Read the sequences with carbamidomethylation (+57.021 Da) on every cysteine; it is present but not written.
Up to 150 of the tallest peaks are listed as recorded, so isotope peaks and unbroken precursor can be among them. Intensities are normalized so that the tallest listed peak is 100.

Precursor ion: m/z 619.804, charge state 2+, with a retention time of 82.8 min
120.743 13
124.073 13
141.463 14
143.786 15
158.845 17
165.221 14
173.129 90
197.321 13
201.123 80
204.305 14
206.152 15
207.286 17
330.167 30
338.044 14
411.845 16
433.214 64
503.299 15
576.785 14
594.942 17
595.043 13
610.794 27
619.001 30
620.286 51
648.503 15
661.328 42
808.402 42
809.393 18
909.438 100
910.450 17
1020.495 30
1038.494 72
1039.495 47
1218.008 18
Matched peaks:
y4	433.214
y5	661.328
y6	808.402
y7	909.438
y8	1038.494
b2	201.123
b3	330.167
y8-H2O	1020.495
a2	173.129
prec-H2O++	610.794
y7 iso1	910.450
y8 iso1	1039.495
Peptide: SLETFK[+100.0160]NSGR
Estimated probability: 99%
Modifications: succinylation on K6; Monoisotopic mass: 1237.5939 Da; Bond coverage: 5 of 9; Protein: Presequence protease, mitochondrial (CYM1, P32898); Residues: 882-891; Species: Saccharomyces cerevisiae; Order not shown by the fragments: S1-L2, N7-R10

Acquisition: The material is from Saccharomyces cerevisiae. The study maps lysine succinylation of proteins in purified mitochondria of Saccharomyces cerevisiae. Mitoplasts from wild type and an LSC1 deletion strain (succinyl-CoA ligase subunit) were analysed in biological triplicates, with anti-succinyllysine enrichment and a protein background aliquot. Experimental condition: material: mitochondria (mitoplasts); genotype: wild type; extract: anti-succinyllysine enrichment. Proteins were cut into peptides with trypsin. For these measurements the instrument was LTQ Orbitrap Elite and fragmentation was done by HCD.